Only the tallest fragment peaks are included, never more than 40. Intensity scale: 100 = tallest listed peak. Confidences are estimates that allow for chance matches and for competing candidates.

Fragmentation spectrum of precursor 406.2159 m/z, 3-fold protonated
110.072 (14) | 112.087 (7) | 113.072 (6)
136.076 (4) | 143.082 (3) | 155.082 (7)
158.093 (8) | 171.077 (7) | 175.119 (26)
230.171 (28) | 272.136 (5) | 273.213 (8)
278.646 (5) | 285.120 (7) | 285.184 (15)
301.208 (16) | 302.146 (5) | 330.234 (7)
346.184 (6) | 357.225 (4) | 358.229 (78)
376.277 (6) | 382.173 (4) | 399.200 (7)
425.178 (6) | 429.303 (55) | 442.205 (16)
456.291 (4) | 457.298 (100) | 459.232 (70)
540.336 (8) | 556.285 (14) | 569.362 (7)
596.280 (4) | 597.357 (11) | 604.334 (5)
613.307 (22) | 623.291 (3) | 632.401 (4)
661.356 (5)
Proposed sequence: [TMT6plex]-AGVM[Oxidation]GPP[Oxidation]GNR 90%
Molecular formula: C47[13C]4H86N15[15N]O16S
Explained intensity: 86%
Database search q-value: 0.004
From protein: Collagen alpha-2(I) chain (Col1a2, Q01149)
Protein's organism: Mus musculus
Measured neutral mass: 1215.626 Da
Order not fixed by the main ion series: G8-N9
Peaks accounted for: Imm-R-NH3 = 112.087 | P[Oxidation]G-CO internal = 143.082 | GP internal = 155.082 | y1-NH3 = 158.093 | P[Oxidation]G internal = 171.077 | y1 = 175.119 | cleaved tag = 230.171 | y2-NH3 = 272.136 | a1 = 273.213 | y5²⁺ = 278.646 | P[Oxidation]GN internal = 285.120 | b1 = 301.208 | a2 = 330.234 | y3 = 346.184 | b2 = 358.229 | PP[Oxidation]GN internal = 382.173 | a3 = 429.303 | y4-NH3 = 442.205 | b3 = 457.298 | y4 = 459.232 | b4-CH4SO = 540.336 | y5 = 556.285 | y6-NH3 = 596.280 | b5-CH4SO = 597.357 | b4 = 604.334 | y6 = 613.307 | b5 = 661.356

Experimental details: The sample derives from Mus musculus. Cleaved with trypsin. Instrument for these spectra: Q Exactive HF.